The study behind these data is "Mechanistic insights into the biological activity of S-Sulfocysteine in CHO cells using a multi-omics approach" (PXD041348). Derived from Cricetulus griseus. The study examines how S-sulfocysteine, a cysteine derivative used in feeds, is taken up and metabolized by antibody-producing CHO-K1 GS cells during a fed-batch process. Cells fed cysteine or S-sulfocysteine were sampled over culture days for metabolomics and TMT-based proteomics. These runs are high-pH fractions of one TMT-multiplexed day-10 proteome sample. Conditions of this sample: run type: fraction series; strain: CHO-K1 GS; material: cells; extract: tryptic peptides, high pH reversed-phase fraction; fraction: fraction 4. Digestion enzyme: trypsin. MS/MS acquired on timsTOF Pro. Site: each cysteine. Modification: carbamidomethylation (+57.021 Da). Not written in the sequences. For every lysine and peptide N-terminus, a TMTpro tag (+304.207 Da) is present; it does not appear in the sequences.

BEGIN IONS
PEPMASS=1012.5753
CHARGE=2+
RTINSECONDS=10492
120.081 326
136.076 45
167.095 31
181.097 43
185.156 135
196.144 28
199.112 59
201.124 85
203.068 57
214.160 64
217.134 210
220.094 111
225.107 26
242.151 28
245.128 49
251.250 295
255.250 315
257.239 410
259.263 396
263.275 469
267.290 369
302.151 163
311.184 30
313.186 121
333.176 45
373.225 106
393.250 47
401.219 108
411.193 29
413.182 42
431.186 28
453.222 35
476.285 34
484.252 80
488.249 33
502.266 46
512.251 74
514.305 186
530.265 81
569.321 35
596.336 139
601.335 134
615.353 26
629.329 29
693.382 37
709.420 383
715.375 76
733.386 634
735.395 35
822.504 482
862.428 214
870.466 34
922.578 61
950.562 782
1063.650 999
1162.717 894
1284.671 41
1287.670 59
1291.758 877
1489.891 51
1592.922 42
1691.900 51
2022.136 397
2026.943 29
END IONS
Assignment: YQLLQLVEPFGVISN (high)
Theoretical neutral mass: 2023.1315 Da
Error: +2.3 ppm
Bond coverage: 9 of 14
Specificity: one end was not made by the enzyme
Fragment ions: 120.081 is immonium F, 136.076 is immonium Y, 201.124 is int IS, 203.068 is y2-17, 217.134 is int PF-28, 220.094 is y2, 242.151 is int QL, 245.128 is int PF, 302.151 is int PFG, 333.176 is y3, 401.219 is int PFGV, 514.305 is int PFGVI, 596.336 is b2, 601.335 is int PFGVIS, 709.420 is b3, 715.375 is y7-18, 733.386 is y7, 822.504 is b4, 862.428 is y8, 950.562 is b5, 1063.650 is b6, 1162.717 is b7, 1291.758 is b8